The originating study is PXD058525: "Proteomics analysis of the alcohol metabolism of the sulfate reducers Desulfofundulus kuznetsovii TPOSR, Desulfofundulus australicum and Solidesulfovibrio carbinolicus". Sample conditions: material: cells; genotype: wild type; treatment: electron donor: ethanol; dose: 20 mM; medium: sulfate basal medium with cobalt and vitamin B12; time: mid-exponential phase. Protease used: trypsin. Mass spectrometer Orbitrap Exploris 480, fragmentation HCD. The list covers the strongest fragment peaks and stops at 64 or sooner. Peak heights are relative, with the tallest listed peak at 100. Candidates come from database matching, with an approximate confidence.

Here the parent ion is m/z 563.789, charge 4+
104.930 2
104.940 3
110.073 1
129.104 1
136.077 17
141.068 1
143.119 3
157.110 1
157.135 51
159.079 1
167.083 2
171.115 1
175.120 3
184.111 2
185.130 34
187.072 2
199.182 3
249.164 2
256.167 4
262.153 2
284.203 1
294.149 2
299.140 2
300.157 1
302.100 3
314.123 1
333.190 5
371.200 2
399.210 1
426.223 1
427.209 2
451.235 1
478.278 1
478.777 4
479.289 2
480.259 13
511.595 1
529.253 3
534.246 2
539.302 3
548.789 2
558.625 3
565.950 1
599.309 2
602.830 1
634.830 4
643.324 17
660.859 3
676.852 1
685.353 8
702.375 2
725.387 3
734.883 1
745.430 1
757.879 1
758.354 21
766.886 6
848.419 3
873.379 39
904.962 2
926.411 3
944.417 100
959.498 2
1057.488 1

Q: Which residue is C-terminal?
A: Methionine (M)

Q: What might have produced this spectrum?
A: QMALLYYTATHSAEHLKKM[Oxidation]
How sure: confident

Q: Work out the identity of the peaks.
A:
m/z 294.149: y2
m/z 959.498: y8
m/z 480.259: y8^2
m/z 548.789: y9^2
m/z 599.309: y10^2
m/z 634.830: y11^2
m/z 685.353: y12^2
m/z 766.886: y13^2
m/z 511.595: y13^3
m/z 848.419: y14^2
m/z 565.950: y14^3
m/z 904.962: y15^2
m/z 602.830: y11-CH4SO^2
m/z 676.852: y12-NH3^2
m/z 734.883: y13-CH4SO^2
m/z 757.879: y13-H2O^2
m/z 314.123: b3-NH3
m/z 426.223: b4-H2O
m/z 427.209: b4-NH3
m/z 539.302: b5-H2O
m/z 702.375: b6-H2O
m/z 451.235: internal-AEHL
m/z 110.073: imm(H)
m/z 136.077: imm(Y)
Apparently also in the isolation window: ALADDYFASR, 2+, precursor 564.77. Ions: y1 175.120, b2 185.130, b3 256.167, y2 262.153, y3 333.190, y5 643.324, y6 758.354, y7 873.379, y8 944.417